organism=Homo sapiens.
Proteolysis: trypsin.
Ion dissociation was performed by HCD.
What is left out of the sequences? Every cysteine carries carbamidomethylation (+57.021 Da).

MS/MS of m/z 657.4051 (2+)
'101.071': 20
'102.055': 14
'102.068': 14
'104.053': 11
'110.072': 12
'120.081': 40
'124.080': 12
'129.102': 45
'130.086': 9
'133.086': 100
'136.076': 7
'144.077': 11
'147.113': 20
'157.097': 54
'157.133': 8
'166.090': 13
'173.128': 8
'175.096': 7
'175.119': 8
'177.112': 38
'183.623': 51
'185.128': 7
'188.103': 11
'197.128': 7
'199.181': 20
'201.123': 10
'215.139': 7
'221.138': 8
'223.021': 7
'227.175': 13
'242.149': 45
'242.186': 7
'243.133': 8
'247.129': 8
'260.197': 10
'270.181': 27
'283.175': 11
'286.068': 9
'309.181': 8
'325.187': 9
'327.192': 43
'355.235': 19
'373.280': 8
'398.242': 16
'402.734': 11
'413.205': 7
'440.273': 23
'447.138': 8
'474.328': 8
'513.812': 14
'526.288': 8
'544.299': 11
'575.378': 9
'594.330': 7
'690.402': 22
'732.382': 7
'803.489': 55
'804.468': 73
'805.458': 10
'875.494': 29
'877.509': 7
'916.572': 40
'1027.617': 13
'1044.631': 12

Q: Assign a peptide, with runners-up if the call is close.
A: [+43.0058]-LLQIIDTTLLK (prob. 0.99)

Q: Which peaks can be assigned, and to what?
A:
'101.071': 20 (imm(Q))
'102.055': 14 (?)
'102.068': 14 (?)
'104.053': 11 (?)
'110.072': 12 (?)
'120.081': 40 (?)
'124.080': 12 (?)
'129.102': 45 (a1)
'130.086': 9 (y1-NH3)
'133.086': 100 (?)
'136.076': 7 (?)
'144.077': 11 (?)
'147.113': 20 (y1)
'157.097': 54 (b1)
'157.133': 8 (?)
'166.090': 13 (?)
'173.128': 8 (?)
'175.096': 7 (?)
'175.119': 8 (?)
'177.112': 38 (?)
'183.623': 51 (?)
'185.128': 7 (?)
'188.103': 11 (?)
'197.128': 7 (?)
'199.181': 20 (?)
'201.123': 10 (?)
'215.139': 7 (?)
'221.138': 8 (?)
'223.021': 7 (?)
'227.175': 13 (?)
'242.149': 45 (?)
'242.186': 7 (a2)
'243.133': 8 (?)
'247.129': 8 (?)
'260.197': 10 (y2)
'270.181': 27 (b2)
'283.175': 11 (?)
'286.068': 9 (?)
'309.181': 8 (?)
'325.187': 9 (?)
'327.192': 43 (?)
'355.235': 19 (internal LQI)
'373.280': 8 (y3)
'398.242': 16 (b3)
'402.734': 11 (?)
'413.205': 7 (?)
'440.273': 23 (?)
'447.138': 8 (?)
'474.328': 8 (y4)
'513.812': 14 (y9-H2O++)
'526.288': 8 (?)
'544.299': 11 (?)
'575.378': 9 (y5)
'594.330': 7 (?)
'690.402': 22 (y6)
'732.382': 7 (?)
'803.489': 55 (y7)
'804.468': 73 (?)
'805.458': 10 (?)
'875.494': 29 (?)
'877.509': 7 (?)
'916.572': 40 (y8)
'1027.617': 13 (?)
'1044.631': 12 (y9)